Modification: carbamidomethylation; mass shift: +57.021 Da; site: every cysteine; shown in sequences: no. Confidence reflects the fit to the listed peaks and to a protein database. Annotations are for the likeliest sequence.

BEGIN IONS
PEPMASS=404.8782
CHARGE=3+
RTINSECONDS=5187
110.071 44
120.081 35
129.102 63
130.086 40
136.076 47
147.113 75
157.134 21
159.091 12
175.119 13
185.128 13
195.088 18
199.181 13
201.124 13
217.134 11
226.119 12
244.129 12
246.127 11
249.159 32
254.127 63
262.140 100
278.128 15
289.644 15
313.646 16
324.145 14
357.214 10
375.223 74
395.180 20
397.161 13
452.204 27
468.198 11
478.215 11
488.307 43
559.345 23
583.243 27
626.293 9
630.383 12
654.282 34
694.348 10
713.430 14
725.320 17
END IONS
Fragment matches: [(147.113, "y1"), (262.140, "y2"), (375.223, "y3"), (488.307, "y4"), (559.345, "y5"), (630.383, "y6"), (395.180, "b3"), (452.204, "b4"), (583.243, "b5"), (654.282, "b6"), (725.320, "b7"), (129.102, "y1-H2O"), (130.086, "y1-NH3"), (244.129, "y2-H2O"), (357.214, "y3-H2O"), (157.134, "int AL-CO"), (185.128, "int AL"), (195.088, "int HG"), (324.145, "int WH"), (110.071, "immonium H"), (159.091, "immonium W")]
ID: AWHGMAALLDK
ID confidence: near certain
Other contenders: none found
Matched intensity: 66% | Backbone bonds with an ion: 8 of 10 | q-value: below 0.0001 | Source protein: Kelch-like protein 22 (Klhl22, Q99JN2) | Taxon: Mus musculus | Residues the ladder does not order: A1-H3

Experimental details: Species of origin: Mus musculus. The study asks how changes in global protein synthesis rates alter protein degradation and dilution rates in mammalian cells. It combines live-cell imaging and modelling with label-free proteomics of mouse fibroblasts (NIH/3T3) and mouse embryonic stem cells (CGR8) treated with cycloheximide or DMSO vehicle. The peptides come from proteins digested with trypsin. For these measurements the instrument was Orbitrap Exploris 480 and fragmentation was done by HCD.